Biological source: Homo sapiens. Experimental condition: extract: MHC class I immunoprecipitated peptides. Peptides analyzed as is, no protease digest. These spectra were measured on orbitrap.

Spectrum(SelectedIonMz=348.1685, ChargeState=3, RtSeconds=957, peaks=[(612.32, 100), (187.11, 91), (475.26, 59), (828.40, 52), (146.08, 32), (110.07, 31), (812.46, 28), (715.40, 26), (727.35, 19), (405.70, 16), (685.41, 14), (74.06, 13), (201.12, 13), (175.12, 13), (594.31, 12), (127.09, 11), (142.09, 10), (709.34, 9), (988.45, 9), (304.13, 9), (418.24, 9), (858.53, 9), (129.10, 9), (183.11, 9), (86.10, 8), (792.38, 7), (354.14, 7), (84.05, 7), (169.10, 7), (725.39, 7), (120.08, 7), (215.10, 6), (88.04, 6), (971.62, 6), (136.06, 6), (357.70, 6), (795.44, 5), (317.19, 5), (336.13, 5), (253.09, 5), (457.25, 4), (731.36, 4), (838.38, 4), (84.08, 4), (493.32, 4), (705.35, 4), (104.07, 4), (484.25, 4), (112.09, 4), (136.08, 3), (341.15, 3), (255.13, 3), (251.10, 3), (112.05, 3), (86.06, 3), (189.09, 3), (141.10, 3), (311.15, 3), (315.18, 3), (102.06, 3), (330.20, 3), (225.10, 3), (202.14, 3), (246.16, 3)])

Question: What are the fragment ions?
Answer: imm(T) 74.06; a1 88.04; imm(H) 110.07; imm(R-NH3) 112.09; y1 175.12; VT-H2O internal 183.11; a2 187.11; VT internal 201.12; b2 215.10; DH-CO internal 225.10; y2 246.16; DH internal 253.09; b6-H2O^2 304.13; y3 317.19; TDH-H2O internal 336.13; TDH internal 354.14; y8-H2O^2 405.70; y4 418.24; y5-H2O 457.25; y5 475.26; y6-H2O 594.31; y6 612.32; y7-H2O 709.34; y7 727.35; y8 828.40

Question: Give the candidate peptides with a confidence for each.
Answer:
1) DVTDHGTAAR [confident]

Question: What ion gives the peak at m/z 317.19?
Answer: The m/z 317.19 peak is y3, meaning the last 3 residues (AAR), charge 1+.